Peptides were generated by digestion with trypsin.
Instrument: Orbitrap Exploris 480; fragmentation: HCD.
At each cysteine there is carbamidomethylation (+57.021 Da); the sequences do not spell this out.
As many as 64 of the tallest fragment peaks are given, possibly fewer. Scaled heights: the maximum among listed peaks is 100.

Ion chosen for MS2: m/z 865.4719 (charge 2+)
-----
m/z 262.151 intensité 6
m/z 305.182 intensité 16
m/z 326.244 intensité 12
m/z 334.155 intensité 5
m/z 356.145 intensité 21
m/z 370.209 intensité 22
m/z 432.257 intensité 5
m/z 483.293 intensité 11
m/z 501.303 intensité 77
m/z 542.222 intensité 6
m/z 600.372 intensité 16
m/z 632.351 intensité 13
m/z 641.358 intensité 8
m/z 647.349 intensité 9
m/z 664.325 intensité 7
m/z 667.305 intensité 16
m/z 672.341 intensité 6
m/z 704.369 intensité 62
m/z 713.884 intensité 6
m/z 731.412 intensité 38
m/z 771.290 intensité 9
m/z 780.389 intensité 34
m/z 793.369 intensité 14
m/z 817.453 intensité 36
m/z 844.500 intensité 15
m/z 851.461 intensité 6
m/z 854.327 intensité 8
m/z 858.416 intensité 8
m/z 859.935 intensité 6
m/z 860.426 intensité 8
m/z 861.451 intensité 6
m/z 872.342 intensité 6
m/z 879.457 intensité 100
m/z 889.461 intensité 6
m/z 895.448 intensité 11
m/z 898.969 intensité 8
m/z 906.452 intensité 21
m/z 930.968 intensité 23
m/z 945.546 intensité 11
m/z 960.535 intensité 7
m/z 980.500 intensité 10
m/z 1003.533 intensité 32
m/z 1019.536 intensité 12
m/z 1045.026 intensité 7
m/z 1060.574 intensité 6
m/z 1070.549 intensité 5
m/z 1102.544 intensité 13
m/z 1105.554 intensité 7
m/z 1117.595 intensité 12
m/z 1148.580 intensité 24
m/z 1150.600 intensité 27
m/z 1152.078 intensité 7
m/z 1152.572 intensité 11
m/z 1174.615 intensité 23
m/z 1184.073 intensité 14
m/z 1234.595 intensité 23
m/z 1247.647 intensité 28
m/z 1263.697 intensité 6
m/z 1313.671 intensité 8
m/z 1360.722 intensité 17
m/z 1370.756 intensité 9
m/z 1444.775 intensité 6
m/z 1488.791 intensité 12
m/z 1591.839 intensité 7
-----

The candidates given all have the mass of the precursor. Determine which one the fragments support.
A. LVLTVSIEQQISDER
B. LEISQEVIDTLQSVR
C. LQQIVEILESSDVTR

LQQIVEILESSDVTR, choice C.

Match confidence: near certain
Labelled peaks: y6 (664.325), y7 (793.369), y8 (906.452), y9 (1019.536), y10 (1148.580), y11 (1247.647), y12 (1360.722), y13 (1488.791), b3 (370.209), b4 (483.293)